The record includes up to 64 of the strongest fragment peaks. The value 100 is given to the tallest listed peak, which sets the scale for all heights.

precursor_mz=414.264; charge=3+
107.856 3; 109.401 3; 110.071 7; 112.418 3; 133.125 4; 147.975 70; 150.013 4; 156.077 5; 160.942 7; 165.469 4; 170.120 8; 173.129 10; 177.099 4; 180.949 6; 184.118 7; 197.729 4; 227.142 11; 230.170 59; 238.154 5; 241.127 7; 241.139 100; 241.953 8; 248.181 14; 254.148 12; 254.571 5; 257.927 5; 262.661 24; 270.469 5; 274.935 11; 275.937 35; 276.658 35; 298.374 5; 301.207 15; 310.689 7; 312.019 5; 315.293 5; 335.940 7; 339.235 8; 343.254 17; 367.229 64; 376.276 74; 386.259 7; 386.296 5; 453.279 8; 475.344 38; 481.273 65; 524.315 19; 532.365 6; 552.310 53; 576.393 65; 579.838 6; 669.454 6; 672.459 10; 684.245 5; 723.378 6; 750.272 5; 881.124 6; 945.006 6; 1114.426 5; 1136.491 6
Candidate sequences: {"[+229.1629]-HNALLSK[+229.1629]": 0.40}
Measured neutral mass: 1239.770 Da
Peak identities: y1 = 376.276 | y3 = 576.393 | b1 = 367.229 | b1++ = 184.118 | b2 = 481.273 | b2++ = 241.139 | b3 = 552.310 | b3++ = 276.658 | a1 = 339.235 | a2 = 453.279 | a3 = 524.315 | H immonium = 110.071 | whole tag = 230.170

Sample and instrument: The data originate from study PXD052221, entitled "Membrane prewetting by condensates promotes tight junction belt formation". The sample was taken from Canis lupus familiaris. For digestion, trypsin was used. Spectra from Orbitrap Fusion Lumos.